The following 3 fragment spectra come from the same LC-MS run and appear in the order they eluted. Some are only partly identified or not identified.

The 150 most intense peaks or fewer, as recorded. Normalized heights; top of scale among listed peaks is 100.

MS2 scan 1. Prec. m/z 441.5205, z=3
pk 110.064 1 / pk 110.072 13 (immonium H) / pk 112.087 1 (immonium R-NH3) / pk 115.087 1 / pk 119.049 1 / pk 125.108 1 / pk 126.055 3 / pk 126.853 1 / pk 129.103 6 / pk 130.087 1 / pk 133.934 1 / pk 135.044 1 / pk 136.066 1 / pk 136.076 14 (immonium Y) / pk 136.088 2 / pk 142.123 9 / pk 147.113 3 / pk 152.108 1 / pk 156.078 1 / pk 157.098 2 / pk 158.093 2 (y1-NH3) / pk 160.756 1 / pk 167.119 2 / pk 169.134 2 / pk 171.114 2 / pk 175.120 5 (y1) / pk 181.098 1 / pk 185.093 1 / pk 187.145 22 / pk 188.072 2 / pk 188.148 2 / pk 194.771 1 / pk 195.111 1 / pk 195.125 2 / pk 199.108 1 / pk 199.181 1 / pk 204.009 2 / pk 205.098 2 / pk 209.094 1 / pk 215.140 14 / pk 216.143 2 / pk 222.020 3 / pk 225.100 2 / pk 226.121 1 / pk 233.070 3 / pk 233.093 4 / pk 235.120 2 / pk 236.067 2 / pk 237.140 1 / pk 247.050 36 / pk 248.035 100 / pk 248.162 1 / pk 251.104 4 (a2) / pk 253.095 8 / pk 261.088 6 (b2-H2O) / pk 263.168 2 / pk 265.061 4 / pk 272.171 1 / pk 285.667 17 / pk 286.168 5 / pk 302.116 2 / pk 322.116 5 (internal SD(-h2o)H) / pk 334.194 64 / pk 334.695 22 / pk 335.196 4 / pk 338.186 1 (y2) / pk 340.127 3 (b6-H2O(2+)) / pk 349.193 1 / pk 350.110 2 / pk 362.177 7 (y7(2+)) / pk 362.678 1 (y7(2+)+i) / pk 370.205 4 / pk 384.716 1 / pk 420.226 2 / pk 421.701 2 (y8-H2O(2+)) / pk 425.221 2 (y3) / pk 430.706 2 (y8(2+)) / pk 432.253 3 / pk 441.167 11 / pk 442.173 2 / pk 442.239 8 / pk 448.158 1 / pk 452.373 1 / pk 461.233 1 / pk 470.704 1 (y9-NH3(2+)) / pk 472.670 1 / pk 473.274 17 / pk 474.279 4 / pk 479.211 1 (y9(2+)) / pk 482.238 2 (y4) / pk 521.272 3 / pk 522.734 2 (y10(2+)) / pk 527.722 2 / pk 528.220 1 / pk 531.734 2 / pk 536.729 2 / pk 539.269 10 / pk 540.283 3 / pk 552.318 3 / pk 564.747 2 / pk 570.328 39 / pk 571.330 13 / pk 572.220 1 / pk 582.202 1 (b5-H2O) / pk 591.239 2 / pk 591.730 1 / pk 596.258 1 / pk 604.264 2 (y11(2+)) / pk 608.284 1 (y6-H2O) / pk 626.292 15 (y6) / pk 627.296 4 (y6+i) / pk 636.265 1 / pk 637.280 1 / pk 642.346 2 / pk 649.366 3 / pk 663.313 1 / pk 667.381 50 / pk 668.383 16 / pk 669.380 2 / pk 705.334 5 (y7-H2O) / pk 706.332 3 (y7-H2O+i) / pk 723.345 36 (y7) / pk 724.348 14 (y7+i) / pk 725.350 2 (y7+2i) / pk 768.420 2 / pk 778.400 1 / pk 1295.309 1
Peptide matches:
#1 DYSD(-h2o)HPSGGSYR, probability 55%
#2 D(-h2o)YSDHPSGGSYR, probability 20%
#3 DYS(-h2o)DHPSGGSYR, probability 5%

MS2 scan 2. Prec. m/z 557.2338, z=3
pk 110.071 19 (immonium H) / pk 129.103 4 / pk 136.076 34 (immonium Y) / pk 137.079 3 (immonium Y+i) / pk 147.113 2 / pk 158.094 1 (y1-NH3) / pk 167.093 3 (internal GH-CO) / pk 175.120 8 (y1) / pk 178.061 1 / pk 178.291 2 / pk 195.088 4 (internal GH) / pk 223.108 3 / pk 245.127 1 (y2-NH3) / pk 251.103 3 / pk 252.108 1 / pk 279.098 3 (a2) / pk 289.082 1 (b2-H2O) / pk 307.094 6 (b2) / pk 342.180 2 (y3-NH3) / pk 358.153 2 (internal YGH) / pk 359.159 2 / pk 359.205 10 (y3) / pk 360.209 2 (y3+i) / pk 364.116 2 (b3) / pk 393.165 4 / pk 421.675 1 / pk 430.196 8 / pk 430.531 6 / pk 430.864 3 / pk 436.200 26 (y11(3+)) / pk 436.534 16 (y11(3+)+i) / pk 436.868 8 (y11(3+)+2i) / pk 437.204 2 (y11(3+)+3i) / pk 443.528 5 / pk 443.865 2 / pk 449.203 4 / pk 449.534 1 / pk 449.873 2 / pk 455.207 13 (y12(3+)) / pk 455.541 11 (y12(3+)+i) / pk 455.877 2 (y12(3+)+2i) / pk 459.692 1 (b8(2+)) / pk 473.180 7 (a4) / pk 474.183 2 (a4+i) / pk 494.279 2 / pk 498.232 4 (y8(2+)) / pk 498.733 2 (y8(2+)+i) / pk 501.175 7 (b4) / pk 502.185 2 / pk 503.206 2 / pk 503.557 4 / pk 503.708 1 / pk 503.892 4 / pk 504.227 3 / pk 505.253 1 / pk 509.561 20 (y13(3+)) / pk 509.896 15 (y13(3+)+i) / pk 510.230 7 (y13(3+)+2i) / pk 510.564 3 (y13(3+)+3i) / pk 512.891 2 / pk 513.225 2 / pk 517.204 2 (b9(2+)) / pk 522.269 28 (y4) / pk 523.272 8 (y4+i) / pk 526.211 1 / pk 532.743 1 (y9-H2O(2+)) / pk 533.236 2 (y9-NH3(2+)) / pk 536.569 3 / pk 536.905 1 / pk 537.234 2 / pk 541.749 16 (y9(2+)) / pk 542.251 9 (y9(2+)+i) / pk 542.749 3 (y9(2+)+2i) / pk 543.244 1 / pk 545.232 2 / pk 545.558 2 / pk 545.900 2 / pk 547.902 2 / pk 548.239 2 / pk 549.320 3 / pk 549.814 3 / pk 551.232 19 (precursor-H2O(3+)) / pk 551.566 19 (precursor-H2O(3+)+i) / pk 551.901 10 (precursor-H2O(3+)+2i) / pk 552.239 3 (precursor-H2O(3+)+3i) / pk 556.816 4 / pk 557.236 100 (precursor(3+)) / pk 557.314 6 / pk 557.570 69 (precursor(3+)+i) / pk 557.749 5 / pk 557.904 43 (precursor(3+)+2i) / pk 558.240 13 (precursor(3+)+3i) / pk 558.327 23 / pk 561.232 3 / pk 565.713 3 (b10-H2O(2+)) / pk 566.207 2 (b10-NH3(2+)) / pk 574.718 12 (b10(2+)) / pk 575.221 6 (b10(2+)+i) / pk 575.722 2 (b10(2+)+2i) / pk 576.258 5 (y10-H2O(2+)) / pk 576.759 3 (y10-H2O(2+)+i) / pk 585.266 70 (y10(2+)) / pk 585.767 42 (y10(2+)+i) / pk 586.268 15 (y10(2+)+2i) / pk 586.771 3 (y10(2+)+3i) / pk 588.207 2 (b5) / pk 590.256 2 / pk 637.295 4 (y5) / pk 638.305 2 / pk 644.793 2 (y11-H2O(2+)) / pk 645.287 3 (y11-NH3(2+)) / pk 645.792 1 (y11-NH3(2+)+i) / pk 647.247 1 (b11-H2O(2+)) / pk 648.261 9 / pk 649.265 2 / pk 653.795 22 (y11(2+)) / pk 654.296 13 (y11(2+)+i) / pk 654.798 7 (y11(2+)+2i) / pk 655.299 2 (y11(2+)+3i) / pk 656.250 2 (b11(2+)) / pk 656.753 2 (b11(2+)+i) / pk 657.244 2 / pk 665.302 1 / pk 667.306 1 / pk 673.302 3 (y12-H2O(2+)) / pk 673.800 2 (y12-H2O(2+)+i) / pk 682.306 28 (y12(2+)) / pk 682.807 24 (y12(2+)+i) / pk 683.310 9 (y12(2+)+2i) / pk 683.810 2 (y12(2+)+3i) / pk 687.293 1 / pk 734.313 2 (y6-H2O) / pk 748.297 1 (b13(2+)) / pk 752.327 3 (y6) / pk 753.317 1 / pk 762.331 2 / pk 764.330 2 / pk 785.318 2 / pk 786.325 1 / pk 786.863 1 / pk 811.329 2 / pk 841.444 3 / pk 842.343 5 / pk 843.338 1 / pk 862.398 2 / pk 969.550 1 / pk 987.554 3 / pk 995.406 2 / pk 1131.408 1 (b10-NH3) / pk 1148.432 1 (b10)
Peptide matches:
#1 (fo)-DYGHSSSRDDYPSR, probability 85%

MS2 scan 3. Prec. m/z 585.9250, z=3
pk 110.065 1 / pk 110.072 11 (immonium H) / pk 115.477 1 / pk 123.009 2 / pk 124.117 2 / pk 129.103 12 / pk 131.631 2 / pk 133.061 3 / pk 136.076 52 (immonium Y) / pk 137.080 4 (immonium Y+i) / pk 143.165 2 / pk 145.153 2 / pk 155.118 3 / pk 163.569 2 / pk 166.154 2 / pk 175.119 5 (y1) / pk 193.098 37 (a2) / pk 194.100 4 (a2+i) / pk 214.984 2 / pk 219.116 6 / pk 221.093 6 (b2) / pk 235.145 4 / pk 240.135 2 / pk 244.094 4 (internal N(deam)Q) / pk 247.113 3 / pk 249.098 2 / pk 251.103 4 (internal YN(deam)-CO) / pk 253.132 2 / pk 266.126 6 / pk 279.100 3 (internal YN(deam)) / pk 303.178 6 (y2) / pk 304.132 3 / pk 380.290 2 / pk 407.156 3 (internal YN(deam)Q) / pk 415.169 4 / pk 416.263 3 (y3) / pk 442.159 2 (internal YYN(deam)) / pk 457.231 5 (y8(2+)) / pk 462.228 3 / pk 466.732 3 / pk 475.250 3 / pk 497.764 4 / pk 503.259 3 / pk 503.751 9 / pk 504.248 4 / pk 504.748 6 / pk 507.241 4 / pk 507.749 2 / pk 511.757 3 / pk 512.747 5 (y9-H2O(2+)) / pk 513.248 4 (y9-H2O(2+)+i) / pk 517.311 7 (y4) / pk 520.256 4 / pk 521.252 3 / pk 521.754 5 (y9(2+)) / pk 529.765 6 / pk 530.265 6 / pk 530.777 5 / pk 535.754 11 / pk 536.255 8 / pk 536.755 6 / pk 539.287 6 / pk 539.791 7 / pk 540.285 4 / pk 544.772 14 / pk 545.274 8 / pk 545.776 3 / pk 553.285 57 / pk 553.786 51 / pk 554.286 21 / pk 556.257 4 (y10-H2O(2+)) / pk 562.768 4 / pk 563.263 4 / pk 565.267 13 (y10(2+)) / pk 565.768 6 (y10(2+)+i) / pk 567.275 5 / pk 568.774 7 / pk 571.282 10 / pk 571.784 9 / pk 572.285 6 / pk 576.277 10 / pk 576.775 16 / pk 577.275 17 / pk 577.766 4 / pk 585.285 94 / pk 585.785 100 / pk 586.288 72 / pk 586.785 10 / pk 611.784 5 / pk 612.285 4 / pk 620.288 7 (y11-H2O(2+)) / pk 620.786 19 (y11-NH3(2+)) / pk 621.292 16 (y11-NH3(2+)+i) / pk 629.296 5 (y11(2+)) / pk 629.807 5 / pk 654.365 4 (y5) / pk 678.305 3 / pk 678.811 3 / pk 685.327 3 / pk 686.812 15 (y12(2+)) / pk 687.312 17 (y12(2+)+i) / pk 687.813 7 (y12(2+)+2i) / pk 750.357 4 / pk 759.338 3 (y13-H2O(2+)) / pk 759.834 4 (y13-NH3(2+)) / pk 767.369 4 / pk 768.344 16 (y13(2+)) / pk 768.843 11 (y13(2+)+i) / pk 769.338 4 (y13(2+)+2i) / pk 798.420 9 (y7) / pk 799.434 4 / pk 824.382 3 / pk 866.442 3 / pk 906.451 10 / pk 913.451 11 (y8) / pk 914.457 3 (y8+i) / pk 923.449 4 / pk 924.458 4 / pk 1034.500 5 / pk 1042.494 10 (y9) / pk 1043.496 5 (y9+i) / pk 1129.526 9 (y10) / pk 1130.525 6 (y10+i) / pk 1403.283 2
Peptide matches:
#1 GYYN(deam)QSEDGSHTLQR, probability 90%

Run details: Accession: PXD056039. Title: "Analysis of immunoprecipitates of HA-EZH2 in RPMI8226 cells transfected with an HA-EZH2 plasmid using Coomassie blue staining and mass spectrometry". Biological source: Homo sapiens. Conditions of this sample: strain: RPMI8226; material: myeloma cell line immunoprecipitate; genotype: transfected with HA-EZH2 plasmid; treatment: anti-HA immunoprecipitation (bait HA-EZH2); extract: anti-HA immunoprecipitate, SDS-PAGE gel band, trypsin digest. Digestion was done with trypsin. Spectra were recorded on LTQ Orbitrap using HCD fragmentation.